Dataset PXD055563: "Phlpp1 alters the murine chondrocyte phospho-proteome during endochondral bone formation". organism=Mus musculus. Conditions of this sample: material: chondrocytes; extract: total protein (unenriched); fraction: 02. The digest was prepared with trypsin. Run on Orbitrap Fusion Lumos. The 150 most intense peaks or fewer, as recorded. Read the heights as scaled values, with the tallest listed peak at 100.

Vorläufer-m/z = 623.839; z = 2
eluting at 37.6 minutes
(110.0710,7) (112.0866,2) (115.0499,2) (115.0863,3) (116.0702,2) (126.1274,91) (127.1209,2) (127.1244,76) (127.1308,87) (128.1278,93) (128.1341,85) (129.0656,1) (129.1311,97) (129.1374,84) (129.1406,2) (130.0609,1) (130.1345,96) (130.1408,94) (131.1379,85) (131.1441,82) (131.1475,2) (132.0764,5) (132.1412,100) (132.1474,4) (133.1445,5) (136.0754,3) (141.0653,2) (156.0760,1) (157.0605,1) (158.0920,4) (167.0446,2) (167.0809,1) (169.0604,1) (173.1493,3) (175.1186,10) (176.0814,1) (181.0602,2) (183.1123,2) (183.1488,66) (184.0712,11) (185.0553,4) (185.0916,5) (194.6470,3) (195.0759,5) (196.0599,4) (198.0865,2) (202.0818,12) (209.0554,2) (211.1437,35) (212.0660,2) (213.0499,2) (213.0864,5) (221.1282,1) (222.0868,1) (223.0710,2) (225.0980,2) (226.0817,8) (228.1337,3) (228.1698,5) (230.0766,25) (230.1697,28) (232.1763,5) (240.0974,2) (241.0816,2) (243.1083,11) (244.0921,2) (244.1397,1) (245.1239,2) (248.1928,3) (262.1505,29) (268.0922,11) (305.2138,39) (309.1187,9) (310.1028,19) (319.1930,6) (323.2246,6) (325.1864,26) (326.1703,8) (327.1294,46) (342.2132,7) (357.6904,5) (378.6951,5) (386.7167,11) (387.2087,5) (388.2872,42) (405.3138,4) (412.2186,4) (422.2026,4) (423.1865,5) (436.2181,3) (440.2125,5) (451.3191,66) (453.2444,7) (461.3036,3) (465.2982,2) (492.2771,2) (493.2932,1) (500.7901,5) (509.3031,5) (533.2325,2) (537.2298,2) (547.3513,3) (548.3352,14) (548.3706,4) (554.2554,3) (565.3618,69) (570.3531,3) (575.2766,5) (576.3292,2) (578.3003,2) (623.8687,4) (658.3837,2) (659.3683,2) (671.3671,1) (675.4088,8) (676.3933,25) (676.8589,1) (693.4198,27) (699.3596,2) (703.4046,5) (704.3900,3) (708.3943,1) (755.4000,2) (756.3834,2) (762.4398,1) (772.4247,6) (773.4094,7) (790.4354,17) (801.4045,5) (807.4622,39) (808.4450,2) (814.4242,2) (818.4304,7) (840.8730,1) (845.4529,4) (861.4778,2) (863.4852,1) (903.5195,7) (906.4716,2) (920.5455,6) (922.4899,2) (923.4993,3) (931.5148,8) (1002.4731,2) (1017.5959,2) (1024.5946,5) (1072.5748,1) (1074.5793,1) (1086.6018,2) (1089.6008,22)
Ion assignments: {"451.3191": "y(1)", "565.3618": "y(2)", "693.4198": "y(3)", "807.4622": "y(4)", "920.5455": "y(5)", "1017.5959": "y(6)", "509.3031": "y(6)++", "230.0766": "b(2)", "327.1294": "b(3)", "440.2125": "b(4)", "554.2554": "b(5)", "547.3513": "y(2)-H2O", "548.3352": "y(2)-NH3", "675.4088": "y(3)-H2O", "676.3933": "y(3)-NH3", "790.4354": "y(4)-NH3", "903.5195": "y(5)-NH3", "500.7901": "y(6)-NH3++", "212.0660": "b(2)-H2O", "213.0499": "b(2)-NH3", "309.1187": "b(3)-H2O", "310.1028": "b(3)-NH3", "422.2026": "b(4)-H2O", "423.1865": "b(4)-NH3", "537.2298": "b(5)-NH3", "202.0818": "a(2)", "412.2186": "a(4)", "183.1488": "int. PL-CO", "185.0916": "int. DP-CO", "211.1437": "int. PL", "213.0864": "int. DP", "228.1337": "int. LN", "243.1083": "int. NQ", "325.1864": "int. PLN", "326.1703": "int. DPL", "453.2444": "int. PLNQ", "305.2138": "intact tag", "126.1274": "reporter ion", "127.1209": "reporter ion", "127.1244": "reporter ion", "127.1308": "reporter ion", "128.1278": "reporter ion", "128.1341": "reporter ion", "129.1311": "reporter ion", "129.1374": "reporter ion", "129.1406": "reporter ion", "130.1345": "reporter ion", "130.1408": "reporter ion", "131.1379": "reporter ion", "131.1441": "reporter ion", "131.1475": "reporter ion", "132.1412": "reporter ion", "132.1474": "reporter ion", "133.1445": "reporter ion"}
Candidates:
* NDPLNQNK[TMTpro] 99%
Chemical formula: C46[13C]7H88N14[15N]2O18 | Monoisotopic mass: 1245.6638 Da | Backbone bonds with an ion: 6 of 7 | Residues whose order the peaks leave open: N1-D2